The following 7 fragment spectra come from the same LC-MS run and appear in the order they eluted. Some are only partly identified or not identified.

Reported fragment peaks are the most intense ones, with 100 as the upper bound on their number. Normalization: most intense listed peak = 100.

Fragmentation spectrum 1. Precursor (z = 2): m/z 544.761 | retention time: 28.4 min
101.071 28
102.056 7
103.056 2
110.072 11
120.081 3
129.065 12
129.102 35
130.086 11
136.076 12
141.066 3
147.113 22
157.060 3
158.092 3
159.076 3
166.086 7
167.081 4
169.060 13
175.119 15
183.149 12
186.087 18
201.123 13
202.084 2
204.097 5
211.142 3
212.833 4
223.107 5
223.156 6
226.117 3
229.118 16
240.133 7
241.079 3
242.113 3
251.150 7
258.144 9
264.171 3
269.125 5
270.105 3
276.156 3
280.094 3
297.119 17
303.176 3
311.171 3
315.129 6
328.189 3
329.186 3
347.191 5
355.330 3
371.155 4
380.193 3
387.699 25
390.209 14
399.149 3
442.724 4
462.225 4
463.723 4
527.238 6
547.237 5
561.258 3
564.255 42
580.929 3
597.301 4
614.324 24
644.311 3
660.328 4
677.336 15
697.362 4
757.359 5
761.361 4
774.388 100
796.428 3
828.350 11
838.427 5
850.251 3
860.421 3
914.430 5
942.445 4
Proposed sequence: EGQPIC(pam)SQR - probable, 90%
Precursor neutral mass: 1087.507 Da
Peak assignments: 774.388 -> y6; 564.255 -> y4; 101.071 -> Imm-Q; 387.699 -> y6^2; 186.087 -> GQ internal; 297.119 -> b3-H2O; 175.119 -> y1; 677.336 -> y5; 390.209 -> y3; 169.060 -> b2-H2O; 183.149 -> PI-CO internal; 102.056 -> a1; 315.129 -> b3; 757.359 -> y6-NH3; 442.724 -> y7-H2O^2; 942.445 -> y8-NH3; 159.076 -> a2; 303.176 -> y2; 226.117 -> QP internal; 158.092 -> y1-NH3; 211.142 -> PI internal

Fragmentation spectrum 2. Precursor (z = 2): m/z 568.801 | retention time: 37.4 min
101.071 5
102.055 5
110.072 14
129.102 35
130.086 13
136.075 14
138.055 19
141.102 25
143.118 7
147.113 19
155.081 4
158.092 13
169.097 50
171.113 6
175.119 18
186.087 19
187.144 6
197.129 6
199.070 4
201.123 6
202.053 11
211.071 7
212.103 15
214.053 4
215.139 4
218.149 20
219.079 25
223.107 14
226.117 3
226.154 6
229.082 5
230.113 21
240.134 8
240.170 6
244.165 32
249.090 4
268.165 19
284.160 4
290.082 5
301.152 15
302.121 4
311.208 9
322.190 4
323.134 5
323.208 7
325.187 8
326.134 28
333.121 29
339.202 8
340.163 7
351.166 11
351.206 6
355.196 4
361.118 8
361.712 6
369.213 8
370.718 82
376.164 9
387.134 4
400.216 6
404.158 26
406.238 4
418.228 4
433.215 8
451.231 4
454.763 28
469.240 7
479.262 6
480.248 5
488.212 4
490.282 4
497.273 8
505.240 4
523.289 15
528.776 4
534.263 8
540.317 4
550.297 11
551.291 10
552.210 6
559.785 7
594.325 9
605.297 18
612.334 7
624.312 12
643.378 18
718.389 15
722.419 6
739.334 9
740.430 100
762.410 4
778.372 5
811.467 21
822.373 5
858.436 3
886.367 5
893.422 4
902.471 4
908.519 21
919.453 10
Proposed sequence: (fo)-EAPAPPKAEAK - probable, 90%
Precursor neutral mass: 1135.587 Da
Peak assignments: 740.430 -> y7; 370.718 -> y7^2; 129.102 -> y1-H2O; 454.763 -> y9^2; 326.134 -> b3; 811.467 -> y8; 908.519 -> y9; 218.149 -> y2; 147.113 -> y1; 643.378 -> y6; 523.289 -> PPKAE internal; 130.086 -> y1-NH3; 919.453 -> b9; 594.325 -> PPKAEA internal; 240.134 -> APA internal; 497.273 -> PKAEA internal; 211.071 -> b2-H2O; 323.208 -> PPK internal; 722.419 -> y7-H2O; 400.216 -> y4-H2O; 201.123 -> y2-NH3; 361.712 -> y7-H2O^2; 229.082 -> b2; 102.055 -> Imm-E; 418.228 -> y4; 490.282 -> y10^2; 322.190 -> y6^2; 406.238 -> y8^2

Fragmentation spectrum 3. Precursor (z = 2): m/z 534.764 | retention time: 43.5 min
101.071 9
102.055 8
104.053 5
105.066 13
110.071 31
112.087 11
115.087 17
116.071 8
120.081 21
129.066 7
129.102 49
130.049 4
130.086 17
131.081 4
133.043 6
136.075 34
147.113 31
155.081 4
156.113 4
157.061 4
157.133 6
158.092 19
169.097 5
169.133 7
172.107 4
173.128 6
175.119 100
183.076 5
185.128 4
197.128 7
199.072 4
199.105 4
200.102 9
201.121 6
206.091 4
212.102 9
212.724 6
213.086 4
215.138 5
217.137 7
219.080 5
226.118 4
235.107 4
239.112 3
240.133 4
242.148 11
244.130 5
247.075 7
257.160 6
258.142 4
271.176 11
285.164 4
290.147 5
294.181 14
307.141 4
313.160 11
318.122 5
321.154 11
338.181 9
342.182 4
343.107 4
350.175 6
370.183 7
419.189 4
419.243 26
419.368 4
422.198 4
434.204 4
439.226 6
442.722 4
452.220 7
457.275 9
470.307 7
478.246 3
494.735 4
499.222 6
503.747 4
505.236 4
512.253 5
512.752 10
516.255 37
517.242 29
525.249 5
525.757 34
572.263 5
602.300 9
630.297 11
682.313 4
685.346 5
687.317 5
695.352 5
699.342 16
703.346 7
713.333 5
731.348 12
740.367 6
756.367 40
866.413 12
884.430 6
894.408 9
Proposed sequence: (fo)-QRGPYTYR - probable, 90%
Precursor neutral mass: 1067.513 Da
Peak assignments: 175.119 -> y1; 756.367 -> y6; 525.757 -> precursor-H2O^2; 136.075 -> Imm-Y; 158.092 -> y1-NH3; 699.342 -> y5; 731.348 -> b6; 866.413 -> a7; 112.087 -> Imm-R-NH3; 321.154 -> y2-NH3; 313.160 -> b2; 630.297 -> b5; 894.408 -> b7; 602.300 -> y4; 338.181 -> y2; 101.071 -> Imm-Q; 703.346 -> a6; 129.066 -> a1; 370.183 -> b3; 439.226 -> y3; 350.175 -> y5^2; 713.333 -> b6-H2O; 419.189 -> GPYT internal; 682.313 -> y5-NH3; 157.061 -> b1; 422.198 -> y3-NH3; 285.164 -> a2; 307.141 -> b5-NH3^2; 342.182 -> a3

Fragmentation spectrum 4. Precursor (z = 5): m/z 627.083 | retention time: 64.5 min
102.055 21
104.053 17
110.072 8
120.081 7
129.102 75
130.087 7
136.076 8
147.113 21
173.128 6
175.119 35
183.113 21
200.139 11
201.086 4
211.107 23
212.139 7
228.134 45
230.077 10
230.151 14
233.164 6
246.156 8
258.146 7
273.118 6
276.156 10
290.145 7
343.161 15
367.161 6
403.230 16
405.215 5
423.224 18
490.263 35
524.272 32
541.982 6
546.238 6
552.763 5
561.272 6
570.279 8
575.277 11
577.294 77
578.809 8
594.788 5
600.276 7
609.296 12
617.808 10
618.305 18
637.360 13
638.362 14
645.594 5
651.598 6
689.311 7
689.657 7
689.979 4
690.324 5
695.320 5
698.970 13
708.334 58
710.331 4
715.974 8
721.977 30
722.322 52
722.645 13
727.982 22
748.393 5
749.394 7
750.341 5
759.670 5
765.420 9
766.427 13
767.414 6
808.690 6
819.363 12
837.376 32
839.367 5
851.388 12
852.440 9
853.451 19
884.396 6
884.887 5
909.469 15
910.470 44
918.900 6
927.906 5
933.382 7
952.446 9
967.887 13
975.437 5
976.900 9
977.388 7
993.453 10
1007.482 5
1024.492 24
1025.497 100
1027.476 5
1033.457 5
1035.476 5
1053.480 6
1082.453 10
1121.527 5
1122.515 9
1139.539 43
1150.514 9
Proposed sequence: KTPEGRAS(ph)PALGSGHHDGSGDSLEMSSLDR - likely, 80%
Precursor neutral mass: 3130.379 Da
Peak assignments: 577.294 -> y5; 708.334 -> y6; 490.263 -> y4; 175.119 -> y1; 837.376 -> y7; 727.982 -> b22^3; 102.055 -> Imm-E; 104.053 -> Imm-M; 403.230 -> y3; 230.151 -> b2; 698.970 -> b21^3; 819.363 -> y7-H2O; 1082.453 -> b22-H2O^2; 110.072 -> Imm-H; 290.145 -> y2; 212.139 -> b2-H2O; 258.146 -> LGS internal; 273.118 -> y2-NH3; 808.690 -> b24^3; 690.324 -> y6-H2O; 594.788 -> b11^2; 405.215 -> b8-H3PO4^2

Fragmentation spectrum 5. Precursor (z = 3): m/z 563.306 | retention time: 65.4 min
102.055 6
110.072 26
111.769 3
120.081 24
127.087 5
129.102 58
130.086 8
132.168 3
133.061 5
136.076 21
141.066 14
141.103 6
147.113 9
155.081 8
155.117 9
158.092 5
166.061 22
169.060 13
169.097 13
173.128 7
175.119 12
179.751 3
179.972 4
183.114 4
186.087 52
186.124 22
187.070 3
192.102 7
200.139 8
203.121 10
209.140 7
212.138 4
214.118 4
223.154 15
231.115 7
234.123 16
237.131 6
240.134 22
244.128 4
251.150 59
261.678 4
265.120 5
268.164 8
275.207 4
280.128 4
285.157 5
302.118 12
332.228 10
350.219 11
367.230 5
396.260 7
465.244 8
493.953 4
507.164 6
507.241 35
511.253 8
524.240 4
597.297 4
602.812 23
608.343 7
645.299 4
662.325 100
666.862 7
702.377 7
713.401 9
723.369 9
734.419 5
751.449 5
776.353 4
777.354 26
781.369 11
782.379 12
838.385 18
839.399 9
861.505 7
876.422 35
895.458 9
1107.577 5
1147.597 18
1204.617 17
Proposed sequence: ANVAKPGLVDDFEK(cam)K - likely, 70% / ANVAKPGLVDDFE(cam)KK - unlikely, 5%
The site of the modification is ambiguous.
Precursor neutral mass: 1686.896 Da
Peak assignments (first sequence): 129.102 -> y1-H2O; 186.087 -> b2; 120.081 -> Imm-F; 602.812 -> y10^2; 838.385 -> y6; 1204.617 -> y10; 169.060 -> b2-NH3; 332.228 -> y2; 147.113 -> y1; 723.369 -> y5; 130.086 -> y1-NH3; 268.164 -> PGL internal; 666.862 -> y11^2; 608.343 -> y4; 702.377 -> y12^2; 396.260 -> VAKP internal; 102.055 -> Imm-E; 158.092 -> a2; 285.157 -> b3; 1107.577 -> y9; 751.449 -> b8; 734.419 -> b8-NH3

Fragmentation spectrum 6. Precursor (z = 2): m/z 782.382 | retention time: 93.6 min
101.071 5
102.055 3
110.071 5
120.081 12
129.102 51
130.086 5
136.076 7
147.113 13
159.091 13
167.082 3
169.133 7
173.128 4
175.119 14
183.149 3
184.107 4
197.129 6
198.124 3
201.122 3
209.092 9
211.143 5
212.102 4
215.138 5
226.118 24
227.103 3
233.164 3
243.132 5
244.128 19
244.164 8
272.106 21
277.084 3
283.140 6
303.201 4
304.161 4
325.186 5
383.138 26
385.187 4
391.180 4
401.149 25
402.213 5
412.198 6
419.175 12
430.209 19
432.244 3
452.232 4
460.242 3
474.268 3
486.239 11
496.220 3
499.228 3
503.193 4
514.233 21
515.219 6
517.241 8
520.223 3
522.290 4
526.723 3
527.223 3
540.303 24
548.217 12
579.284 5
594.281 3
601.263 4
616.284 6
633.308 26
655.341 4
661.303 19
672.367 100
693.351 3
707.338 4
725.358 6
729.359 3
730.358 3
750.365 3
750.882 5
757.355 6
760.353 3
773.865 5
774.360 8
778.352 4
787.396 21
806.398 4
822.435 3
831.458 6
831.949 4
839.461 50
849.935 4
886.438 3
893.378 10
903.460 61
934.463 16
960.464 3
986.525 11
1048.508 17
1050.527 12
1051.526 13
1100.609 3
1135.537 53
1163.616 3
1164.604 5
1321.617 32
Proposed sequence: C(pyrocam)KELFPVQM(ox)EGVK - likely, 75%
Precursor neutral mass: 1562.749 Da
Peak assignments: 903.460 -> y8; 129.102 -> y1-H2O; 839.461 -> y8-CH4SO; 633.308 -> a5; 383.138 -> b3-H2O; 401.149 -> b3; 514.233 -> b4; 272.106 -> b2; 661.303 -> b5; 1051.526 -> y9+i; 147.113 -> y1; 1050.527 -> y9; 120.081 -> Imm-F; 986.525 -> y9-CH4SO; 486.239 -> a4; 774.360 -> precursor-NH3^2+i; 579.284 -> y5; 101.071 -> Imm-Q; 130.086 -> y1-NH3; 773.865 -> precursor-NH3^2; 325.186 -> PVQ internal; 452.232 -> y8^2; 601.263 -> PVQM(ox)E internal; 707.338 -> y6; 303.201 -> y3; 806.398 -> y7; 432.244 -> y4; 886.438 -> y8-NH3; 496.220 -> b4-H2O; 1163.616 -> y10; 102.055 -> Imm-E

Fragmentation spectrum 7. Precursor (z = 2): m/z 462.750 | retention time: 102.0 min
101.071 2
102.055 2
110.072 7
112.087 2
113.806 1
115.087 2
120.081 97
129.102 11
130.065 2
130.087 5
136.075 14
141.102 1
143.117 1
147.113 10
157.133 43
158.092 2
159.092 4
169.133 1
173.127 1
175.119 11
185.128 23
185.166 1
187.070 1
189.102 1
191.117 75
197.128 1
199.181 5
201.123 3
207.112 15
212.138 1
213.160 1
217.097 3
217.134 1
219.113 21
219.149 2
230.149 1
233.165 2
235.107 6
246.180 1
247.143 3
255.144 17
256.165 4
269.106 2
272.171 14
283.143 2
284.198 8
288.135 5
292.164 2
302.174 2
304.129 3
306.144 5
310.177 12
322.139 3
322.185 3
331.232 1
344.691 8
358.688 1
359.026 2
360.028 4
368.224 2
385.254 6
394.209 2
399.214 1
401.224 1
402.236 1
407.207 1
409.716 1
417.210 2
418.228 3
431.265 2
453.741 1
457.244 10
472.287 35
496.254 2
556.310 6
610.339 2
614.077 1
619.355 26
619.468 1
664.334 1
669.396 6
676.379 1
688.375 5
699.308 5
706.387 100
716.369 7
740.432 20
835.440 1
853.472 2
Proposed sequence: AFSFSLPR - confident, 99%
Precursor neutral mass: 923.485 Da
Peak assignments: 706.387 -> y6; 120.081 -> Imm-F; 191.117 -> a2; 472.287 -> y4; 619.355 -> y5; 219.113 -> b2; 255.144 -> y2-NH3; 207.112 -> FS-CO internal; 272.171 -> y2; 175.119 -> y1; 344.691 -> y6-H2O^2; 235.107 -> FS internal; 385.254 -> y3; 306.144 -> b3; 288.135 -> b3-H2O; 688.375 -> y6-H2O; 304.129 -> SFS-H2O internal; 322.139 -> SFS internal; 217.097 -> FS-H2O internal; 201.123 -> SL internal; 418.228 -> y7-H2O^2; 158.092 -> y1-NH3; 112.087 -> Imm-R-NH3; 368.224 -> y3-NH3; 173.127 -> SL-CO internal; 835.440 -> y7-H2O; 453.741 -> precursor-H2O^2

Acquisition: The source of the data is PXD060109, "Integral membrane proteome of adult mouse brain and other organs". The biological source of the sample is Mus musculus. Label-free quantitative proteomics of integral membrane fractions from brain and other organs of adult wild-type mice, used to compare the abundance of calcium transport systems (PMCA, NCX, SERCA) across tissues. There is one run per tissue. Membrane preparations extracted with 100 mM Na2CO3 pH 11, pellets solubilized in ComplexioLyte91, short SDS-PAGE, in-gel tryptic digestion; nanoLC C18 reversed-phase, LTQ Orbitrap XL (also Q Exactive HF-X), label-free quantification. Sample conditions: genotype: wild type; material: spleen; extract: integral membrane fraction (carbonate-extracted); time: adult. The protein sample was treated with trypsin for digestion.